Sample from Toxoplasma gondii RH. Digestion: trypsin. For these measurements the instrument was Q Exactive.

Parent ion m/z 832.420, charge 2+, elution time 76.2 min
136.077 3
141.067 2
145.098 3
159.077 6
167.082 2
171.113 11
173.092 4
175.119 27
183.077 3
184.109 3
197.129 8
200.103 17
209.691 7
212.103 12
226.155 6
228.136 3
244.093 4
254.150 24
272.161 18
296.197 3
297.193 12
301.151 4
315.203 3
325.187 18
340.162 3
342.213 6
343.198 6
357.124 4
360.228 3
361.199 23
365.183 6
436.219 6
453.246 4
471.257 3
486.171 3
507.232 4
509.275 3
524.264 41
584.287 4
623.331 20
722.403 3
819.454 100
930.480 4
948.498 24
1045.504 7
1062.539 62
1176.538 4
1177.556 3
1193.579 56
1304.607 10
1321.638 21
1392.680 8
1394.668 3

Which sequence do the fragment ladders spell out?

Neutral mass 1662.825 Da (precursor m/z 832.420, 2+).

Start at 19.018 (water plus a proton) and follow the y series from the C-terminus:
y1 175.119: +156.101 = R
y2 361.199: +186.080 = W
y3 524.264: +163.065 = Y
y4 623.331: +99.067 = V
y5 722.403: +99.072 = V
y6 819.454: +97.051 = P
y7 948.498: +129.044 = E
y8 1062.539: +114.041 = N
y9 1193.579: +131.040 = M
y10 1321.638: +128.059 = Q
y11 1392.680: +71.042 = A
Taking the last y ion from MH+ leaves 271.15 = an open gap

Reading the b ions from the N-terminus, with a proton (1.007) as the start:
b2 171.113: +170.106 = a gap (could be A + V, or G + L/I, in either order)
b3 272.161: +101.048 = T
b4 343.198: +71.037 = A
b5 471.257: +128.059 = Q

That gives [gap 170.106]TAQMNEPVVYWR; these steps do not settle the rest.

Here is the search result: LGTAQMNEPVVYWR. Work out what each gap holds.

170.106 Da is LG, whose residues add up to 170.106.
Total: 1662.819 Da calculated, 1662.825 Da from the precursor.

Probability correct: 0.99
Fragment matches:
* 136.08 = Imm-Y
* 141.07 = internal GT-H2O
* 145.10 = internal TA-CO
* 159.08 = internal GT
* 171.11 = b2
* 173.09 = internal TA
* 175.12 = y1
* 197.13 = internal PV
* 200.10 = internal AQ
* 244.09 = internal NE
* 254.15 = b3-H2O
* 272.16 = b3
* 296.20 = internal PVV
* 301.15 = internal TAQ
* 315.20 = a4
* 325.19 = b4-H2O
* 343.20 = b4
* 361.20 = y2
* 453.25 = b5-H2O
* 471.26 = b5
* 507.23 = y3-NH3
* 524.26 = y3
* 584.29 = b6-H2O
* 623.33 = y4
* 722.40 = y5
* 819.45 = y6
* 930.48 = y7-H2O
* 948.50 = y7
* 1045.50 = y8-NH3
* 1062.54 = y8
* 1193.58 = y9
* 1304.61 = y10-NH3
* 1321.64 = y10
* 1392.68 = y11